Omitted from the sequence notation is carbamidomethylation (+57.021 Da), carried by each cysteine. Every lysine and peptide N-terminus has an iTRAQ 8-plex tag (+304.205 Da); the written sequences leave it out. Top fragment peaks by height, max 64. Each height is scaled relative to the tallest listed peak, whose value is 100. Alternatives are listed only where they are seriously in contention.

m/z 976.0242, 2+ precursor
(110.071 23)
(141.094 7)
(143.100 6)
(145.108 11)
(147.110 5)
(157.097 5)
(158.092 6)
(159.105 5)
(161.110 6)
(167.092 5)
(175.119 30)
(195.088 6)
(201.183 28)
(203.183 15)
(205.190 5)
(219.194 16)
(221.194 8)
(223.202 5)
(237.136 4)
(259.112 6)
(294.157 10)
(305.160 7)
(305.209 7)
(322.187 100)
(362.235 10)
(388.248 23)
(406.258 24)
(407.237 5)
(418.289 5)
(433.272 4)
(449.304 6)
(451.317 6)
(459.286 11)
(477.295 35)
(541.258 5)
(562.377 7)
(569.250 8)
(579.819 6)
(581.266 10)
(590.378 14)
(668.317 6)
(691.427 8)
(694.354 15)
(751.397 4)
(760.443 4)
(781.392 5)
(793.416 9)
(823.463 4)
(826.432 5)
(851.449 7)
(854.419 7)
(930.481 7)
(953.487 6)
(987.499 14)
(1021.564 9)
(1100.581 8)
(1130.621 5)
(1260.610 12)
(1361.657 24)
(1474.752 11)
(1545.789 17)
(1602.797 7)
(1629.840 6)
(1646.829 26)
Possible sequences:
* TAITCLGHVLGSDFR - 0.99
Mods: only the fixed ones
Molecular formula: C78[13C]7H139N24[15N]O25S
Calculated monoisotopic mass: 1950.0300 Da
Mass error: +2.0 ppm
Share of listed intensity explained: 64%
Bond coverage: 12 of 14
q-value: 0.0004
Precursor neutral mass: 1950.034 Da
Peak labels: immonium H (110.071), y1-NH3 (158.092), internal-GH-CO (167.092), y1 (175.119), internal-GH (195.088), internal-HV (237.136), internal-GHV (294.157), y2-NH3 (305.160), cleaved tag (305.209), y2 (322.187), b1 (406.258), internal-LGHV (407.237), a2 (449.304), b2-H2O (459.286), b2 (477.295), a3 (562.377), b8++ (579.819), y5 (581.266), b3 (590.378), b4 (691.427), y6 (694.354), y7 (793.416), a5 (823.463), b5 (851.449), y8 (930.481), y9 (987.499), b7 (1021.564), y10 (1100.581), y11 (1260.610), y12 (1361.657), y13 (1474.752), y14 (1545.789), b13 (1629.840)

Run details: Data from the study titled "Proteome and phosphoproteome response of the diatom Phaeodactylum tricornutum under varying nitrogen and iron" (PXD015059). The sample is from Phaeodactylum tricornutum. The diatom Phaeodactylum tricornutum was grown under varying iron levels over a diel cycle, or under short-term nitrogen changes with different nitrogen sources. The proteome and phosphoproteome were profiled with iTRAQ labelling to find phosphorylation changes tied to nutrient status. The enzyme used for digestion was trypsin. The experiment used LTQ Orbitrap Velos as its mass spectrometer.